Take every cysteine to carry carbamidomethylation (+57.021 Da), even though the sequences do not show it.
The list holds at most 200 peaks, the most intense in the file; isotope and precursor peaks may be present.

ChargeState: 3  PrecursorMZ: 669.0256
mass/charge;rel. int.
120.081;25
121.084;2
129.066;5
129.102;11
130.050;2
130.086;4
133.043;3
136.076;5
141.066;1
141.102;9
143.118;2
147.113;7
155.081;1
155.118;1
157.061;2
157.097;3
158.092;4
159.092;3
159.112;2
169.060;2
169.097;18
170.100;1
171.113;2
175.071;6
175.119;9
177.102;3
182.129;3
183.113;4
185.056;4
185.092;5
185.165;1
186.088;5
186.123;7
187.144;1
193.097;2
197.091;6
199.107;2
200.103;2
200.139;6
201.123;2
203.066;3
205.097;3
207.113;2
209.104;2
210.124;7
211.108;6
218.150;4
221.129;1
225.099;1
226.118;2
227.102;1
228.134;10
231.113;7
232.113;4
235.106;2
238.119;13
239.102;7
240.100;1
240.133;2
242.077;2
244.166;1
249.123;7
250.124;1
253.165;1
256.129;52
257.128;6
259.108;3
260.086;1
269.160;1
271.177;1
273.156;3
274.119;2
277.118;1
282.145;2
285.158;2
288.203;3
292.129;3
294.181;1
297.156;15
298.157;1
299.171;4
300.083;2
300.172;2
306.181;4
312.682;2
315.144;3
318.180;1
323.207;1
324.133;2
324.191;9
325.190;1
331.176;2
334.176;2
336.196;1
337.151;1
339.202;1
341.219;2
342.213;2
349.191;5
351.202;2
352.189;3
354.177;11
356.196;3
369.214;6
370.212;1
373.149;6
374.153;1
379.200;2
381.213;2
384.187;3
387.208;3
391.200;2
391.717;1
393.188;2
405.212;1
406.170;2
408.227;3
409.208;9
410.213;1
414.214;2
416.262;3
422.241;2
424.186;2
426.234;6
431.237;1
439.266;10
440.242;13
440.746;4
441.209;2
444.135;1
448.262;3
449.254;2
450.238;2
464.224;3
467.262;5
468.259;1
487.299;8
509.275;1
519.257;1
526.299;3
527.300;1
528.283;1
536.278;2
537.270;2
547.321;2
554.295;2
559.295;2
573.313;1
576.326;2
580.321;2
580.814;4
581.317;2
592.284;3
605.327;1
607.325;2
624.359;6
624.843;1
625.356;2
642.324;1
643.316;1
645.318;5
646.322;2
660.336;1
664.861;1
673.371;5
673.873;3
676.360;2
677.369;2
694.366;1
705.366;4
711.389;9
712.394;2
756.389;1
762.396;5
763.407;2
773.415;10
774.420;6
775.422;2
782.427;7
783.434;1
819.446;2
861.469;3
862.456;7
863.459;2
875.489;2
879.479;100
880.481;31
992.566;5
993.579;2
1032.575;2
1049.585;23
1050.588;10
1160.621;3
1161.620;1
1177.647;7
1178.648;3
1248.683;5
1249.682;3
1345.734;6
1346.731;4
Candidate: (+42.01)-VNLGFSPAQGLPASHAQLR, 80% or something unlisted, 20%
Measured neutral mass: 2004.055 Da
Marked peaks: 120.08 is immonium F, 121.08 is immonium F isotope, 141.10 is internal-PA-CO, 143.12 is internal-LG-CO, 157.10 is internal-SP-CO, 158.09 is y1-NH3, 169.10 is internal-PA, 170.10 is internal-PA isotope, 171.11 is internal-LG, 175.12 is y1, 177.10 is internal-GF-CO, 185.09 is internal-SP, 186.09 is internal-QG, 200.10 is internal-AQ, 205.10 is internal-GF, 207.11 is internal-FS-CO, 209.10 is internal-HA, 225.10 is internal-SH, 228.13 is a2, 235.11 is internal-FS, 238.12 is b2-H2O, 239.10 is b2-NH3, 256.13 is b2, 271.18 is y2-NH3, 274.12 is internal-GFS-H2O, 285.16 is internal-NLG, 288.20 is y2, 292.13 is internal-GFS, 297.16 is internal-PAQ, 298.16 is internal-PAQ isotope, 299.17 is internal-QGL, 300.17 is internal-QGL isotope, 312.68 is y5 2+, 318.18 is internal-LGF, 339.20 is internal-GLPA, 341.22 is a3, 351.20 is b3-H2O, 352.19 is b3-NH3, 354.18 is internal-PAQG, 356.20 is y6 2+, 369.21 is b3, 370.21 is internal-AQGL, 384.19 is internal-SPAQ, 391.72 is y7 2+, 393.19 is internal-PASH, 405.21 is internal-LGFS, 408.23 is b4-H2O, 409.21 is b4-NH3, 410.21 is b4-NH3 isotope, 416.26 is y3, 426.23 is b4, 431.24 is y8-H2O 2+, 440.24 is y8 2+, 440.75 is y8 2+ isotope, 464.22 is internal-PASHA, 467.26 is internal-PAQGL, 487.30 is y4, 580.32 is y11-H2O 2+, 580.81 is y11-NH3 2+, 581.32 is y11-NH3 2+ isotope, 592.28 is internal-PASHAQ, 607.33 is y5-NH3, 624.36 is y5, 624.84 is y12 2+, 642.32 is b6-H2O, 660.34 is b6, 664.86 is y13-NH3 2+, 673.37 is y13 2+, 673.87 is y13 2+ isotope, 694.37 is y6-NH3, 711.39 is y6, 712.39 is y6 isotope, 782.43 is y7, 783.43 is y7 isotope, 861.47 is y8-H2O, 862.46 is y8-NH3, 863.46 is y8-NH3 isotope, 879.48 is y8, 880.48 is y8 isotope, 992.57 is y9, 1049.59 is y10, 1050.59 is y10 isotope, 1160.62 is y11-NH3, 1161.62 is y11-NH3 isotope, 1177.65 is y11, 1178.65 is y11 isotope, 1248.68 is y12, 1249.68 is y12 isotope, 1345.73 is y13, 1346.73 is y13 isotope

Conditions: The protein sample was treated with trypsin for digestion. MS used: Q Exactive.